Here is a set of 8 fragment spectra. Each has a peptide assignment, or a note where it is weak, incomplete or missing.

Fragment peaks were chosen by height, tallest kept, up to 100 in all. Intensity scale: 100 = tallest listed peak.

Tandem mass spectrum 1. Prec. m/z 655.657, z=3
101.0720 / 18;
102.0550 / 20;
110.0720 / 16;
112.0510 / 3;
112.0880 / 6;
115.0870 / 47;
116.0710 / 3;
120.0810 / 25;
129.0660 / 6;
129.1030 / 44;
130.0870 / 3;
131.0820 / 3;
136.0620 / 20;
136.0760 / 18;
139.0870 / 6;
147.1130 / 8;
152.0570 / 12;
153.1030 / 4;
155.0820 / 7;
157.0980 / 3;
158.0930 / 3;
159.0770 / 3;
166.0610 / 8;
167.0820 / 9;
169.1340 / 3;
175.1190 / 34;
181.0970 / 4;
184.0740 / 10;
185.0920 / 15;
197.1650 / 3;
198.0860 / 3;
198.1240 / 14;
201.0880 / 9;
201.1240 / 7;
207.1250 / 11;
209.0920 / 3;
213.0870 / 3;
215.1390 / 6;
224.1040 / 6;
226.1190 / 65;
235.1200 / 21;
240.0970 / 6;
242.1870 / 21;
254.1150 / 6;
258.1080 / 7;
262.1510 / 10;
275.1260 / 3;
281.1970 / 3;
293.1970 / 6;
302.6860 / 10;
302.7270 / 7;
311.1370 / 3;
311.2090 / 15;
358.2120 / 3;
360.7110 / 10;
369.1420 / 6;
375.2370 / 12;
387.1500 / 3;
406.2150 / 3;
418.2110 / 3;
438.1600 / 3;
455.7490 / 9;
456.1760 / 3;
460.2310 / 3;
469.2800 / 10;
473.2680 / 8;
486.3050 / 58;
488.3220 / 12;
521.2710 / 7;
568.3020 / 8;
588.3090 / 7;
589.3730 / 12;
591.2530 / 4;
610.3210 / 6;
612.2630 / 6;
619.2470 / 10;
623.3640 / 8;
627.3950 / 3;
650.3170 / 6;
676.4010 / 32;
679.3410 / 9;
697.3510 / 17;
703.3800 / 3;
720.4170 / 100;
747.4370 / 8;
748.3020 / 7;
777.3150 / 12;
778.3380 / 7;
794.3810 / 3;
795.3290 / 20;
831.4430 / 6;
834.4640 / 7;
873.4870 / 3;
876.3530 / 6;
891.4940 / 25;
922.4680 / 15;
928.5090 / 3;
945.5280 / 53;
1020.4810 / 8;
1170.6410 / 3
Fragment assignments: y1 = 175.1190, y4 = 486.3050, y5 = 623.3640, y6 = 720.4170, y6++ = 360.7110, y8 = 945.5280, y8++ = 473.2680, y10 = 1170.6410, b2 = 242.1870, b7 = 795.3290, y1-NH3 = 158.0930, y4-NH3 = 469.2800, y7-NH3 = 831.4430, y8-NH3 = 928.5090, b3-H3PO4 = 311.2090, b6-H3PO4 = 610.3210, b7-H3PO4 = 697.3510, b7-H2O = 777.3150, b9-H3PO4 = 922.4680, int. PSDS = 387.1500, int. PQPH = 460.2310, int. PSDSPQ = 612.2630, imm(Q) = 101.0720, imm(H) = 110.0720, imm(R-NH3) = 112.0880
Sequence: KIS(ph)PSDSPQPQPHPTLR
Confidence: 0.95
Backbone bonds with an ion: 7 of 16 | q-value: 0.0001 | Species: Neurospora crassa

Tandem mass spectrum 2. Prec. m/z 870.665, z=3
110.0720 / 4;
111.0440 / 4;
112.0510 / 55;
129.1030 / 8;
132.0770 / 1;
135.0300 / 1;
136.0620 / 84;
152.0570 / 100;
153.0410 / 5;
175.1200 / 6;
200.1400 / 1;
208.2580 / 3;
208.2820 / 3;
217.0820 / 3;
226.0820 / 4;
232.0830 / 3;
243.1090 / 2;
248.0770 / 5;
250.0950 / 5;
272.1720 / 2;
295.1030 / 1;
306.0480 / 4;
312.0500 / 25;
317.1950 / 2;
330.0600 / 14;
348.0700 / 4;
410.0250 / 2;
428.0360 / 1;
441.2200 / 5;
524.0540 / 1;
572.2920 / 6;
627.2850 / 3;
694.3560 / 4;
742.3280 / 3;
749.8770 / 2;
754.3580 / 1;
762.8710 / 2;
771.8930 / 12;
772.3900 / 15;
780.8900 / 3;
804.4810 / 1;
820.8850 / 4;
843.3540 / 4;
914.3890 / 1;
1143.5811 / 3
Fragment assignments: y1 = 175.1200, y3 = 441.2200, y5 = 627.2850, y7 = 843.3540, y8 = 914.3890, b2 = 243.1090, b2-NH3 = 226.0820, imm(H) = 110.0720
Sequence: NQS(ph)GSS(ph)QIKM(ox)EDNTATDADHER
Confidence: 0.25
Other possibilities: NQS(ph)GS(ph)SQIKM(ox)EDNTATDADHER, probability 0.20; NQS(ph)GSSQIKM(ox)EDNT(ph)ATDADHER, probability 0.15; NQSGS(ph)S(ph)QIKM(ox)EDNTATDADHER, probability 0.15; something unlisted, probability 0.25
The peaks do not settle the modification site.

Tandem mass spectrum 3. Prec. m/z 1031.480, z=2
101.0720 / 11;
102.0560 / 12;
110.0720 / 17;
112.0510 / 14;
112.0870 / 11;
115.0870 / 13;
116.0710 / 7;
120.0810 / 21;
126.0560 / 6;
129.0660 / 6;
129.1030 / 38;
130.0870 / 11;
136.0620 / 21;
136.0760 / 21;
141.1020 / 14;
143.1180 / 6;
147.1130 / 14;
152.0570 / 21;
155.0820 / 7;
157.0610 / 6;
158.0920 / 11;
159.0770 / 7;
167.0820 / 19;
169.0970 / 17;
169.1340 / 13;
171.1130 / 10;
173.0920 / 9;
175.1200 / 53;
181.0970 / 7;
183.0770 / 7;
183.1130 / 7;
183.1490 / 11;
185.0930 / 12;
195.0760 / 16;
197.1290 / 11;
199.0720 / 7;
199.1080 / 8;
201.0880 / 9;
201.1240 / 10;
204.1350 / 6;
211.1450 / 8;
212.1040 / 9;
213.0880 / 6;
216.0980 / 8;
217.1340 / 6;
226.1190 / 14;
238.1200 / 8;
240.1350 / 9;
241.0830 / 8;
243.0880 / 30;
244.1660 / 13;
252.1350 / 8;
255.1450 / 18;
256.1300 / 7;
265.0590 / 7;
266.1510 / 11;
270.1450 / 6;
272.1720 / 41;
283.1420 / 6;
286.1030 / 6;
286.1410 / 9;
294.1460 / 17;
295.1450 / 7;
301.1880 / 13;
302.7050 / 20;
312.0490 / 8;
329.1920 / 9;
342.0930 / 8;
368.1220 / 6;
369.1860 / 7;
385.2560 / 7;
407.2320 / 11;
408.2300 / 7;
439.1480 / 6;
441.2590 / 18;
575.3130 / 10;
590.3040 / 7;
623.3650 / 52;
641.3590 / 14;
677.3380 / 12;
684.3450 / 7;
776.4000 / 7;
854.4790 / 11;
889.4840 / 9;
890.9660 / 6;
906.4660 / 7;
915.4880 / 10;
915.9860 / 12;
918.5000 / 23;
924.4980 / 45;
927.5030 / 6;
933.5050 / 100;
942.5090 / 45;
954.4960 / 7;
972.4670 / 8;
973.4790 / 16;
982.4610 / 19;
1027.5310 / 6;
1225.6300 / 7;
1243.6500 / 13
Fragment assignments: y1 = 175.1200, y2 = 272.1720, y5 = 590.3040, y6 = 677.3380, y7 = 776.4000, y8 = 889.4840, b2 = 171.1130, b5 = 441.2590, y1-NH3 = 158.0920, y2-NH3 = 255.1450, y3-NH3 = 369.1860, y12-H3PO4 = 1243.6500, b7-H3PO4 = 623.3650, a2 = 143.1180, int. PTS = 286.1410, int. SS(ph)I = 368.1220, imm(R-NH3) = 112.0870, imm(F) = 120.0810
Sequence: LGGGRIS(ph)PTSS(ph)IVSGFNPR
Confidence: 0.45
Other possibilities: LGGGRIS(ph)PTS(ph)SIVSGFNPR, probability 0.30; LGGGRIS(ph)PT(ph)SSIVSGFNPR, probability 0.25
The peaks do not settle the modification site.
Species: Neurospora crassa

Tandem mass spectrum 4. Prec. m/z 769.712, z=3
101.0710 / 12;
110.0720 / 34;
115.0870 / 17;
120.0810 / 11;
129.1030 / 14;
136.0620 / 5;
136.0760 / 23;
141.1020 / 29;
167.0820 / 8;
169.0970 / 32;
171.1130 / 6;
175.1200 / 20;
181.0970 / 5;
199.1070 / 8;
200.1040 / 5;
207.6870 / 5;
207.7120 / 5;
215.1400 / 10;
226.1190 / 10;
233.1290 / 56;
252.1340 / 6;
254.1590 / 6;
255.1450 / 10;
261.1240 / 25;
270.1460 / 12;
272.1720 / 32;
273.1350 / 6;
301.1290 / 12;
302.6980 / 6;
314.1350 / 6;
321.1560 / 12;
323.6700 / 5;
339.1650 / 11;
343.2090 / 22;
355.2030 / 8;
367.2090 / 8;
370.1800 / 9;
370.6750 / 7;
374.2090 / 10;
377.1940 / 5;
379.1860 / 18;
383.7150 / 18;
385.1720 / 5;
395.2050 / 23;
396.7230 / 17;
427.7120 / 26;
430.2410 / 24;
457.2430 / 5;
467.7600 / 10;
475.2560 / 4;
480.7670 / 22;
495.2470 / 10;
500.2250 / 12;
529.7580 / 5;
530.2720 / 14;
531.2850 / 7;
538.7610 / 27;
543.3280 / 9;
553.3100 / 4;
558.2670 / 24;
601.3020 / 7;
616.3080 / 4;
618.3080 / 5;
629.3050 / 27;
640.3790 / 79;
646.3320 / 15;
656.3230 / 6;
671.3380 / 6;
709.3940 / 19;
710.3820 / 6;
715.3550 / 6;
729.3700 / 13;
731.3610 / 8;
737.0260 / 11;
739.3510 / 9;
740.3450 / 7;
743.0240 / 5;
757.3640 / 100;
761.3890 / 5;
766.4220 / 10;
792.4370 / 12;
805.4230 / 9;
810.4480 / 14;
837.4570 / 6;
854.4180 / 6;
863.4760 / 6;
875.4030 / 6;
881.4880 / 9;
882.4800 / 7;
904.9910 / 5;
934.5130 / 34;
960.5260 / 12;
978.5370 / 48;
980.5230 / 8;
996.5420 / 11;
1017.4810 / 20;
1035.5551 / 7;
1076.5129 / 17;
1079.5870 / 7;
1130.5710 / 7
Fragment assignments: y1 = 175.1200, y2 = 272.1720, y3 = 343.2090, y4 = 430.2410, y5 = 543.3280, y6 = 640.3790, y10 = 1076.5129, y10++ = 538.7610, b4 = 395.2050, b5 = 558.2670, b6 = 629.3050, b7 = 757.3640, b7++ = 379.1860, b8 = 854.4180, b8++ = 427.7120, b9 = 1017.4810, b10 = 1130.5710, b11++ = 616.3080, y2-NH3 = 255.1450, y7-H3PO4 = 709.3940, y7-H3PO4++ = 355.2030, y8-H3PO4 = 810.4480, y9-H3PO4 = 881.4880, y10-H3PO4 = 978.5370, y10-H2O++ = 529.7580, y11-H3PO4 = 1079.5870, b4-H2O = 377.1940, b7-H2O = 739.3510, b7-H2O++ = 370.1800, b7-NH3++ = 370.6750, b12-NH3++ = 656.3230, a4 = 367.2090, a5 = 530.2720, a7 = 729.3700, int. PA-CO = 141.1020, int. PA = 169.0970, int. TP-CO = 171.1130, int. TP-H2O = 181.0970, int. TP = 199.1070, int. AQ = 200.1040, int. LT = 215.1400, int. QP = 226.1190, int. PY-CO = 233.1290, int. TPA-H2O = 252.1340, int. PY = 261.1240, int. TPA = 270.1460, int. HY-CO = 273.1350, int. HY = 301.1290, int. PYL = 374.2090, int. PYLT = 475.2560, int. HYAQ = 500.2250, imm(Q) = 101.0710, imm(H) = 110.0720, imm(Y) = 136.0760
Sequence: TGVHYAQPYLTPATS(ph)PLSAPR
Confidence: 0.98
Backbone bonds with an ion: 14 of 20 | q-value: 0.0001 | Species: Neurospora crassa

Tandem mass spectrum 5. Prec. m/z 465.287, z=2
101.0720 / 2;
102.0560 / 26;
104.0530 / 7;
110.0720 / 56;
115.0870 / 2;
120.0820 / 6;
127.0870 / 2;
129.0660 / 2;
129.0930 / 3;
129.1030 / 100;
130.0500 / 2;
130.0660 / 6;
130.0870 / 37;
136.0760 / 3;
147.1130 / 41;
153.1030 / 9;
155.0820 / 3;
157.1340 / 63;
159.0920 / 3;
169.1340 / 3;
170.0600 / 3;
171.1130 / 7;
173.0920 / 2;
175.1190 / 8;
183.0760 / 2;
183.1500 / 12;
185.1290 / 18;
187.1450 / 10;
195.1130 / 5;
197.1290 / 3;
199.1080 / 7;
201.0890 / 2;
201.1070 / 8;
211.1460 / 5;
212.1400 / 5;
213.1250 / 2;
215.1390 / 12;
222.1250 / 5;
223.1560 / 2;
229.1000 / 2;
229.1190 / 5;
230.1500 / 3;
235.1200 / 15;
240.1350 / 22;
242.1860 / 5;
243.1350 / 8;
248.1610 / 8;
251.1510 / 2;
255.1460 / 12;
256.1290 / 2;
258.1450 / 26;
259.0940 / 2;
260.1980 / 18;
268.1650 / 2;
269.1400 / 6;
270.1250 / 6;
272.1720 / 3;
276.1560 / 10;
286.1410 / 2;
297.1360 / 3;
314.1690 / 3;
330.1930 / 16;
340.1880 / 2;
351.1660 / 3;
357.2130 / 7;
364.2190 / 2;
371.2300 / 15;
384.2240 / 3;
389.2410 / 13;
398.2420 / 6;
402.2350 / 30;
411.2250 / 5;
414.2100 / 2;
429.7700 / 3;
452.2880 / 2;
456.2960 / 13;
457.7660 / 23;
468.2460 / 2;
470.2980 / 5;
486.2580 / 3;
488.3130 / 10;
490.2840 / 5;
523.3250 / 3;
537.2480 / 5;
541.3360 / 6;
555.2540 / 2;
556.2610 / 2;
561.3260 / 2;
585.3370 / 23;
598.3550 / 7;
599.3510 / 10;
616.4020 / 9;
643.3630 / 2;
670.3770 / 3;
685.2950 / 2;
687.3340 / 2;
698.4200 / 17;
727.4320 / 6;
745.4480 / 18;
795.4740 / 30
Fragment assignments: y1 = 147.1130, y2 = 260.1980, y3 = 389.2410, y4 = 488.3130, y5 = 616.4020, y6 = 745.4480, y7++ = 429.7700, b2 = 185.1290, b3 = 314.1690, b5 = 541.3360, b6 = 670.3770, y1-H2O = 129.1030, y1-NH3 = 130.0870, y2-H2O = 242.1860, y3-H2O = 371.2300, y4-H2O = 470.2980, y6-H2O = 727.4320, y6-H2O++ = 364.2190, b4-NH3++ = 213.1250, b5-H2O = 523.3250, a2 = 157.1340, int. EKV = 357.2130, int. EKVE = 486.2580, imm(E) = 102.0560
Sequence: ALEKVELK
Confidence: 0.99
Backbone bonds with an ion: 7 of 7 | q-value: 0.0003 | Species: Neurospora crassa

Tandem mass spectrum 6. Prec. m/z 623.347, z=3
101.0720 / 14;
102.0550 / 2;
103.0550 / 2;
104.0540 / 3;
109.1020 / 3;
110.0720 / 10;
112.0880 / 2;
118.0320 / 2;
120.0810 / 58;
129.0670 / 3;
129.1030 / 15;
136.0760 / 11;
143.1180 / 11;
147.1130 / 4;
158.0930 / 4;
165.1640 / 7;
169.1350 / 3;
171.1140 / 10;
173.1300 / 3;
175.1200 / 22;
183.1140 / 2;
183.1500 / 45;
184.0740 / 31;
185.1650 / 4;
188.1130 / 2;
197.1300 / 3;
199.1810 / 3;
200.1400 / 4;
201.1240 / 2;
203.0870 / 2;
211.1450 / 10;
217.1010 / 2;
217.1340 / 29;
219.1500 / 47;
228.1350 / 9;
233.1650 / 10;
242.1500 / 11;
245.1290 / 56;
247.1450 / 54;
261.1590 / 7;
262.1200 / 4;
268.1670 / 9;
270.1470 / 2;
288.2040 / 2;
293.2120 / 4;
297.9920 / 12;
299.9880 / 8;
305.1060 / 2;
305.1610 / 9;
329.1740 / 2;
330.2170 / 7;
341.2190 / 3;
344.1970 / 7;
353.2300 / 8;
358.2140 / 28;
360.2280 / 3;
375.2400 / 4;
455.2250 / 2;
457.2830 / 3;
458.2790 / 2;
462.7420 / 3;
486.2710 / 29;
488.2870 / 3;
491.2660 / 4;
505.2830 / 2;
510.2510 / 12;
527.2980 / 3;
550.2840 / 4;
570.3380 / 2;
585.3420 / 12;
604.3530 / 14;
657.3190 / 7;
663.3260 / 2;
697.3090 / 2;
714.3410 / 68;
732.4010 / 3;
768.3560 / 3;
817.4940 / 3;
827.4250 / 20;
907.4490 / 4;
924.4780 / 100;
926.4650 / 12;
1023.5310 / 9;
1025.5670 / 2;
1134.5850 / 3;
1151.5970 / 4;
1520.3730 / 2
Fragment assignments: y1 = 175.1200, y4 = 510.2510, y5 = 657.3190, y6 = 714.3410, y7 = 827.4250, y8 = 924.4780, y8++ = 462.7420, y10 = 1151.5970, b2 = 247.1450, b3 = 360.2280, b4 = 457.2830, b5 = 604.3530, y1-NH3 = 158.0930, y2-NH3 = 305.1610, y6-NH3 = 697.3090, y8-NH3 = 907.4490, y10-NH3 = 1134.5850, a2 = 219.1500, int. IG-CO = 143.1180, int. VP-CO = 169.1350, int. IG = 171.1140, int. IP-CO = 183.1500, int. VP = 197.1300, int. QV-CO = 200.1400, int. IP = 211.1450, int. PF-CO = 217.1340, int. QV = 228.1350, int. FI-CO = 233.1650, int. IQ = 242.1500, int. PF = 245.1290, int. FI = 261.1590, int. GFG = 262.1200, int. PIG = 268.1670, int. IQV = 341.2190, int. FIP = 358.2140, int. PFIQ = 486.2710, int. FIQV = 488.2870, int. FIPF = 505.2830, int. PFIQV = 585.3420, imm(Q) = 101.0720, imm(M) = 104.0540, imm(R-NH3) = 112.0880, imm(F) = 120.0810
Sequence: VFIPFIQVPIGFGMFR
Confidence: 0.99
Backbone bonds with an ion: 11 of 15 | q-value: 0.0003 | Species: Neurospora crassa

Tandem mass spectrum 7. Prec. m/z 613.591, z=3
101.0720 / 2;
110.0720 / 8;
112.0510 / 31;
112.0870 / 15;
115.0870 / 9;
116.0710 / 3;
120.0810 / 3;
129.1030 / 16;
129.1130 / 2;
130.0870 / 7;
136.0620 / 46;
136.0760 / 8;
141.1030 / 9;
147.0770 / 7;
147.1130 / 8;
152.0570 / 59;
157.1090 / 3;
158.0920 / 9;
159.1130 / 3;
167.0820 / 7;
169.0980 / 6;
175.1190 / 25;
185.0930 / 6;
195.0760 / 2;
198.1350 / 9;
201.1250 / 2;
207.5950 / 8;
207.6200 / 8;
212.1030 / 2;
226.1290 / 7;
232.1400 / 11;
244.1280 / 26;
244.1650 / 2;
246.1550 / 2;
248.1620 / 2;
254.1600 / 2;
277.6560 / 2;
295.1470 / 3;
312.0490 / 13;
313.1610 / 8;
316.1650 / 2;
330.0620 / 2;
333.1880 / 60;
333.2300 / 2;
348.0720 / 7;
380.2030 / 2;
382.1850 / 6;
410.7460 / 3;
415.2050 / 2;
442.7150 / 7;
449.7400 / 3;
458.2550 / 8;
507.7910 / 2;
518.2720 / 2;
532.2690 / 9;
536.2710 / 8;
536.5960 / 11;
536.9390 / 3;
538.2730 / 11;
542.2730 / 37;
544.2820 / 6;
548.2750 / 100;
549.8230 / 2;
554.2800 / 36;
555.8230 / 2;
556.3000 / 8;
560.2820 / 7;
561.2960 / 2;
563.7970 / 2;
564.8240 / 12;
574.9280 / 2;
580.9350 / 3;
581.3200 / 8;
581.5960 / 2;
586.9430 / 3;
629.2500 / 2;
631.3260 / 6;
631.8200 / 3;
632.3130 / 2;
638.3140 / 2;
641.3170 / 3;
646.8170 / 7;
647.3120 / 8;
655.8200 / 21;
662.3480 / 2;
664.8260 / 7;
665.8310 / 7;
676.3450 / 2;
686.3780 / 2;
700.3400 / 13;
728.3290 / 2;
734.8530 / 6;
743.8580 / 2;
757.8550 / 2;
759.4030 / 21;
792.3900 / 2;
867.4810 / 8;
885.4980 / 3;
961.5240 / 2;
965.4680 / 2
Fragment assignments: y1 = 175.1190, y2 = 232.1400, y3 = 333.1880, y5 = 561.2960, y6 = 662.3480, y7 = 759.4030, y7++ = 380.2030, y8++ = 458.2550, y9++ = 507.7910, y11++ = 631.3260, y1-H2O = 157.1090, y1-NH3 = 158.0920, y3-NH3 = 316.1650, y5-NH3 = 544.2820, y8-NH3++ = 449.7400, y12-H3PO4++ = 665.8310, b2-H3PO4 = 226.1290, b3-H3PO4 = 313.1610, a1 = 129.1130, precursor-H3PO4+++ = 580.9350, imm(R-NH3) = 112.0870
Sequence: RS(ph)SS(ph)C(cam)SVRPTLDTGR
Confidence: 0.40
Other possibilities: RSS(ph)S(ph)C(cam)SVRPTLDTGR, probability 0.30; RS(ph)SSC(cam)S(ph)VRPTLDTGR, probability 0.15; RSS(ph)SC(cam)S(ph)VRPTLDTGR, probability 0.10
The peaks do not settle the modification site.
Species: Neurospora crassa

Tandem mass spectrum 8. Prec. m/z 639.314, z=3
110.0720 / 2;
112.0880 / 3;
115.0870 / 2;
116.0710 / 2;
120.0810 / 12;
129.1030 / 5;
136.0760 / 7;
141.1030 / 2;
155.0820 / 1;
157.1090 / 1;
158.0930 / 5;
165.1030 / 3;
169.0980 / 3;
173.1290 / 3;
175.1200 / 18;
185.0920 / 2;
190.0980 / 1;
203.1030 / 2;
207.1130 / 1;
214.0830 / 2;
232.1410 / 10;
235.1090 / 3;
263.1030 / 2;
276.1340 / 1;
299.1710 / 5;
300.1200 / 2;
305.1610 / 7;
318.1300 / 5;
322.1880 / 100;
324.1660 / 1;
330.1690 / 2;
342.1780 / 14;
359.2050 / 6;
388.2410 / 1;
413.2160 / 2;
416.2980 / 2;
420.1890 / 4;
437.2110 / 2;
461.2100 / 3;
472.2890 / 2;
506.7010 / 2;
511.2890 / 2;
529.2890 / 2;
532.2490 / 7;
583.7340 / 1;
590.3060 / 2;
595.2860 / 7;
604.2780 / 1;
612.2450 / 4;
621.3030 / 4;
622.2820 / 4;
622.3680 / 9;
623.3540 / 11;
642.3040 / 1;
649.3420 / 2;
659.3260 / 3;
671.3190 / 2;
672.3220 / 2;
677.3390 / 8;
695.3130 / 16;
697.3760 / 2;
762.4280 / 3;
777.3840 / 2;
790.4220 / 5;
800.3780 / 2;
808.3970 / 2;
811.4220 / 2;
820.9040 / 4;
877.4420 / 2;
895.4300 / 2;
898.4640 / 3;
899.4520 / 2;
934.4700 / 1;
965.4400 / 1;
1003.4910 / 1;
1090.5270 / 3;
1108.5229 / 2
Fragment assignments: y1 = 175.1200, y2 = 232.1410, y4 = 461.2100, y5 = 532.2490, y6 = 695.3130, y7 = 808.3970, y8 = 895.4300, b5 = 590.3060, b6 = 677.3390, b7 = 790.4220, b9 = 934.4700, y1-H2O = 157.1090, y1-NH3 = 158.0930, y9-NH3 = 965.4400, b6-H2O = 659.3260, b6-H2O++ = 330.1690, b10-H2O = 1003.4910, b11-H2O = 1090.5270, a6 = 649.3420, a7 = 762.4280, imm(R-NH3) = 112.0880, imm(F) = 120.0810, imm(Y) = 136.0760
Sequence: RFQSASISGSSIYANDGR
Confidence: 0.99
Backbone bonds with an ion: 11 of 17 | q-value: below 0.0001 | Species: Neurospora crassa

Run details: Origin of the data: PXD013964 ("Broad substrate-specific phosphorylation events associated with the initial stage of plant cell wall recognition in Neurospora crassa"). The sample was prepared from Neurospora crassa. Digestion: trypsin. Recorded on Q Exactive.